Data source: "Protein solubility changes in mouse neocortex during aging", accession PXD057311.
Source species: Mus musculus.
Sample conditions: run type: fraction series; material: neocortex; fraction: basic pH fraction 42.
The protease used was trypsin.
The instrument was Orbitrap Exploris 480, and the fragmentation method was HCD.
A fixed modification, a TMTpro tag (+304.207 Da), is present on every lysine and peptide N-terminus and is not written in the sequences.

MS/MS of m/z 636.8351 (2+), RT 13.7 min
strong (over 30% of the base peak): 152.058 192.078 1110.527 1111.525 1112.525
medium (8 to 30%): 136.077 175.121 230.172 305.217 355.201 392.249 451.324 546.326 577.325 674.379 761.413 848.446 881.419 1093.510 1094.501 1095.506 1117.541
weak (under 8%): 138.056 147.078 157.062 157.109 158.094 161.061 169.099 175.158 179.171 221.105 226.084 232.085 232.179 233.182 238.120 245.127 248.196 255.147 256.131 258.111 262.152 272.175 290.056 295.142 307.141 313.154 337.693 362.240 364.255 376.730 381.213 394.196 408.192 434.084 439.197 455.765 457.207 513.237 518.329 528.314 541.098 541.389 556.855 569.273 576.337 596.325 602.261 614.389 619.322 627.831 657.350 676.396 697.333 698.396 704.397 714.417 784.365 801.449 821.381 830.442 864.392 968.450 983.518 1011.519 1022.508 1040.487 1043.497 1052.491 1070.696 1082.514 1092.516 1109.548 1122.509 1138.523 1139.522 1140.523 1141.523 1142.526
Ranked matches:
1) SPSQGSYSR [0.99]
PTMs: only the fixed ones | Formula: C47[13C]7H86N14[15N]2O19 | Monoisotopic mass: 1271.6431 Da | Share of listed intensity explained: 21% | Cleavages seen: 8 of 8 | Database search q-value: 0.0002 | From protein: Pleckstrin homology domain-containing family A member 6 (Plekha6, Q7TQG1) | Position in protein: 459-467 | Observed mass: 1271.656 Da | Residues whose order the peaks leave open: none
Ion assignments:
- 175.121: y(1)
- 881.419: y(8)
- 848.446: b(6)
- 392.249: b(1)
- 136.077: imm. Y
- 305.217: intact tag
- 761.413: b(5)
- 864.392: y(8)-NH3
- 245.127: y(2)-NH3
- 158.094: y(1)-NH3
- 576.337: b(3)
- 704.397: b(4)
- 569.273: y(5)
- 830.442: b(6)-H2O
- 627.831: precursor-H2O++
- 1011.519: b(7)
- 364.255: a(1)
- 784.365: y(7)
- 262.152: y(2)
- 983.518: a(7)
- 697.333: y(6)
- 676.396: a(4)
- 157.109: y(1)-H2O
- 408.192: y(3)-NH3